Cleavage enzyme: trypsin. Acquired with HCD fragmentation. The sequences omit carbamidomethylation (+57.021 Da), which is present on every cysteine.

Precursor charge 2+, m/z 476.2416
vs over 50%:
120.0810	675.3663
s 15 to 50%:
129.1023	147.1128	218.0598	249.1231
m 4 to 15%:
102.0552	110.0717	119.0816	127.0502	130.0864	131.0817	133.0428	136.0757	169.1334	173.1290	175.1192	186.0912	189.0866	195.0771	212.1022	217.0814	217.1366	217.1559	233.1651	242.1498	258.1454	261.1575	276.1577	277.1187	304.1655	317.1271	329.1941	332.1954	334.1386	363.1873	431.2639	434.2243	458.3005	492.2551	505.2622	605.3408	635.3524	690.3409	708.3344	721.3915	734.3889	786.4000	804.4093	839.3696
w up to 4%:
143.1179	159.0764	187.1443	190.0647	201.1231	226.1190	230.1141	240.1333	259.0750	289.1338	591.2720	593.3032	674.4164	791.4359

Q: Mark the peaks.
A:
mz,ion
147.1128,y1 +K
276.1577,y2 +E
363.1873,y3 +S
434.2243,y4 +A
505.2622,y5 +A
675.3663,y7 +GL
804.4093,y8 +E
277.1187,b2 +FE
334.1386,b3 +G
129.1023,y1-H2O
130.0864,y1-NH3
258.1454,y2-H2O
786.4000,y8-H2O
249.1231,a2
131.0817,int AS-CO
159.0764,int AS
189.0866,int SE-CO
212.1022,int AAS-H2O
217.0814,int SE
230.1141,int AAS
242.1498,int GLA
102.0552,imm(E)
120.0810,imm(F)

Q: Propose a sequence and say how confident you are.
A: FEGLAASEK
P(correct): 0.99

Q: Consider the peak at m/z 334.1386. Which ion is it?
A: m/z 334.1386 = b3; the first 3 residues (FEG), charge 1+.